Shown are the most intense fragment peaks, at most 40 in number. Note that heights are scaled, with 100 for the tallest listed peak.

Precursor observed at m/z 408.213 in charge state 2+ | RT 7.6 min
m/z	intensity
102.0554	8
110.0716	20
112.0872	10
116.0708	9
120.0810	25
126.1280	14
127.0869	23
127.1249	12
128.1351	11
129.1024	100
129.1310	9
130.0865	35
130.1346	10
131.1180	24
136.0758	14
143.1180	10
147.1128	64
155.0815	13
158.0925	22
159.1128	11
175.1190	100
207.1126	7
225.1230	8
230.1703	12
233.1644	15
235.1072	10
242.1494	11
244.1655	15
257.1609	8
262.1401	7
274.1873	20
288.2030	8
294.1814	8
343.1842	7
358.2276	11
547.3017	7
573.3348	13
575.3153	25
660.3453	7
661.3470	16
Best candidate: GPNC(cam)VIR [0.95]
Modified residues: carbamidomethylation on C4
Chemical formula: C33H58N12O10S
Monoisotopic mass: 814.4120 Da
Matched intensity: 26%
Backbone bonds with an ion: 4 of 6
Protein: Structural maintenance of chromosomes flexible hinge domain-containing protein 1 (SMCHD1, A6NHR9)
Observed mass: 814.411 Da
Order not shown by the fragments: G1-P2, C4-V5
Assigned peaks: 112.0872 is immonium R-17 | 127.0869 is a2 | 155.0815 is b2 | 158.0925 is y1-17 | 175.1190 is y1 | 288.2030 is y2 | 547.3017 is y4 | 661.3470 is y5

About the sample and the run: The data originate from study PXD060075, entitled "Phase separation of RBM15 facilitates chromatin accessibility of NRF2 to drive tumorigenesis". Source species: Homo sapiens. The study examines how the nascent RNA-binding protein RBM15 drives chromatin accessibility at NRF2 target genes in gastric and liver cancer cells. Proteins were immunoprecipitated from cancer cell lysates, separated by SDS-PAGE and identified by LC-MS/MS to find interaction partners such as WDR5. Sample conditions: extract: immunoprecipitate, in-gel digest. The digest was prepared with trypsin. The fragmentation method was HCD, and the measurements were made on Q Exactive.